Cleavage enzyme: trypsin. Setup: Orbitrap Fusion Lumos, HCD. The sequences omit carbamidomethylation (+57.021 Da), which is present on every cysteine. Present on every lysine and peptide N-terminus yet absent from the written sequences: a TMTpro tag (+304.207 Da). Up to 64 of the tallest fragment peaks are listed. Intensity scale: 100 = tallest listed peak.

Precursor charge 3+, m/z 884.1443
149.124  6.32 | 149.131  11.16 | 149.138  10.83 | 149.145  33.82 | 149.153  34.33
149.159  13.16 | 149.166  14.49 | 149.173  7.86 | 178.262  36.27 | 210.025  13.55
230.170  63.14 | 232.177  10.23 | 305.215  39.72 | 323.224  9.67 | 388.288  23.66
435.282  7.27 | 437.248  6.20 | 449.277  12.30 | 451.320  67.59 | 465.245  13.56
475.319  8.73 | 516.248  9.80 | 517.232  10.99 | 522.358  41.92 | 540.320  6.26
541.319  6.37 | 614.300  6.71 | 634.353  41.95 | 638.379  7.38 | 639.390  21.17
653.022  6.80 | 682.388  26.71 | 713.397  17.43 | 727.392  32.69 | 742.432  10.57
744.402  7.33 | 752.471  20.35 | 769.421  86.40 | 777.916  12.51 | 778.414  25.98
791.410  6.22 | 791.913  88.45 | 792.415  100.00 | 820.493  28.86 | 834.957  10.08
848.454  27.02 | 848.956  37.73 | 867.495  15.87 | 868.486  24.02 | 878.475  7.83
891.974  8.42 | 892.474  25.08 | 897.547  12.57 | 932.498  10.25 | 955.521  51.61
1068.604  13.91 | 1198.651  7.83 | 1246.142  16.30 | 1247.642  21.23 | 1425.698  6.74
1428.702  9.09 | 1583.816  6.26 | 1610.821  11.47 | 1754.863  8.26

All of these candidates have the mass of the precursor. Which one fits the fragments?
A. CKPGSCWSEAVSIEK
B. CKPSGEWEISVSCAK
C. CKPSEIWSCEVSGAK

Best fit: B

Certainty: 99%
Peak annotations: [(305.22, "tag ion"), (437.25, "a(1)"), (449.28, "b(2)++"), (451.32, "y(1)"), (465.25, "b(1)"), (516.25, "internal WEIS"), (522.36, "y(2)"), (541.32, "b(4)++"), (634.35, "b(6)++"), (682.39, "y(3)"), (727.39, "b(7)++"), (769.42, "y(4)"), (791.91, "b(8)++"), (792.42, "b(8)++ isotope"), (848.45, "b(9)++"), (848.96, "b(9)++ isotope"), (868.49, "y(5)"), (878.48, "precursor-NH3+++"), (891.97, "b(10)++"), (897.55, "b(2)"), (932.50, "b(11)-H2O++"), (955.52, "y(6)"), (1068.60, "y(7)")]